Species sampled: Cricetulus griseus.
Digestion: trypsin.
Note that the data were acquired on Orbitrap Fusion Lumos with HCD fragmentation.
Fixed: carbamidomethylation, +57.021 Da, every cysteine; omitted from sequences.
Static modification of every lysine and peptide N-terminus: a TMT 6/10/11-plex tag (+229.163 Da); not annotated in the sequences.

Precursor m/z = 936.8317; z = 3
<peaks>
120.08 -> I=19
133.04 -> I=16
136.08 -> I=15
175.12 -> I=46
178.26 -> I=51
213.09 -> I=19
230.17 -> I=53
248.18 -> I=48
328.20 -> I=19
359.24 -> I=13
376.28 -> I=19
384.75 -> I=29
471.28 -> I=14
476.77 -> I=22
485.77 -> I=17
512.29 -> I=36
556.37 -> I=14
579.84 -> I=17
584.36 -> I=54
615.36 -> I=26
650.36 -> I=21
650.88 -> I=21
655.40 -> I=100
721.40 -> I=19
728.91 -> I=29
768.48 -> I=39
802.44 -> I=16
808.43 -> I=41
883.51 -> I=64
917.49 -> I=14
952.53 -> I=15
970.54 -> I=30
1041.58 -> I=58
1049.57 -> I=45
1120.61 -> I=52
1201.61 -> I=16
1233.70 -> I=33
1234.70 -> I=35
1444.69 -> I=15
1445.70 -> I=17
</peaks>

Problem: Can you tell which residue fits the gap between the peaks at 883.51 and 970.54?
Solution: The step is 87.03; serine (S) has residue mass 87.03 and matches it.

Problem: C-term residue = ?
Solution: Arginine, i.e. R.

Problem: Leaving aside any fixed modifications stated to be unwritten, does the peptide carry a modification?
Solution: None.

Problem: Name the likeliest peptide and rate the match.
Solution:
1. GPSIALDSACSSSLLALQSAYQAIR (99%)

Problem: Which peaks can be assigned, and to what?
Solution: 175.12 (y1), 359.24 (y3), 650.36 (y5), 721.40 (y6), 808.43 (y7), 1049.57 (y9), 1120.61 (y10), 1233.70 (y11), 471.28 (b3), 584.36 (b4), 655.40 (b5), 768.48 (b6), 883.51 (b7), 970.54 (b8), 1041.58 (b9), 1201.61 (b10), 952.53 (b8-H2O), 1444.69 (b13-H2O), 556.37 (a4), 133.04 (imm C(cam)), 136.08 (imm Y), 230.17 (intact tag), 1234.70 (y11+i), 1445.70 (b13-H2O+i)